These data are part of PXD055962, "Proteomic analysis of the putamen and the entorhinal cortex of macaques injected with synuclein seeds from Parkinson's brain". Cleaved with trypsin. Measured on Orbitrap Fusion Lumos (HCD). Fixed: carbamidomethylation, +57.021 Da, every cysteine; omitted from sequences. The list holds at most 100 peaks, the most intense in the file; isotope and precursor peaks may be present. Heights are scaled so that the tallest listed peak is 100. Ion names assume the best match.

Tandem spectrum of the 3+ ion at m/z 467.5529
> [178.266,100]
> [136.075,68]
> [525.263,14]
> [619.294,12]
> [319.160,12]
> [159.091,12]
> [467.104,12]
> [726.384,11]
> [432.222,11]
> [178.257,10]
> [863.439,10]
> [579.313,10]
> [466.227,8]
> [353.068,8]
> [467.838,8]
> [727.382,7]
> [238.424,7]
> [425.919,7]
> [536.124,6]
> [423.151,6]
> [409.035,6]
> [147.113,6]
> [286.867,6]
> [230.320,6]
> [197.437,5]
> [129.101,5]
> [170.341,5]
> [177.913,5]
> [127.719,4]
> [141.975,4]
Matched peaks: 147.113 y1, 319.160 y3, 579.313 y5, 726.384 y6, 863.439 y7, 432.222 y7++, 525.263 y8++, 619.294 y10++, 129.101 y1-H2O, 136.075 imm(Y), 159.091 imm(W), 727.382 y6 isotope
Potential peptides:
1) YGMWHFLFGDK 99%
Modifications: none
Molecular formula: C69H89N15O15S
Calculated mass: 1399.6383 Da
Precursor error: -1.0 ppm
Matched intensity: 46%
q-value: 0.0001
Observed mass: 1399.637 Da
Order not shown by the fragments: G2-M3, L7-F8, G9-D10